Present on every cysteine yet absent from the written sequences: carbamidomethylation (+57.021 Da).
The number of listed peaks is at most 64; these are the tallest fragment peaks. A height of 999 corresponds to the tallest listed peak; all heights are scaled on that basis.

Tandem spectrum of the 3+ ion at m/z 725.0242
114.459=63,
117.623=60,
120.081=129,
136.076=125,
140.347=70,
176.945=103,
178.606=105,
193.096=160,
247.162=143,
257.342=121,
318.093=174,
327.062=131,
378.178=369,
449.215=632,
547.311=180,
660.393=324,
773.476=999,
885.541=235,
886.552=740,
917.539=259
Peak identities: 120.081 imm F, 136.076 imm Y, 318.093 b3, 547.311 y5, 660.393 y6, 917.539 y9
Leading candidate: SDDIDGYLEFTGTVLGELTK (prob. 0.60)

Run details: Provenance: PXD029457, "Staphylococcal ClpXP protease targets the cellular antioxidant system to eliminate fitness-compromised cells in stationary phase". The specimen is from Staphylococcus aureus. Protease: trypsin. The measurements were made on Orbitrap Fusion Lumos.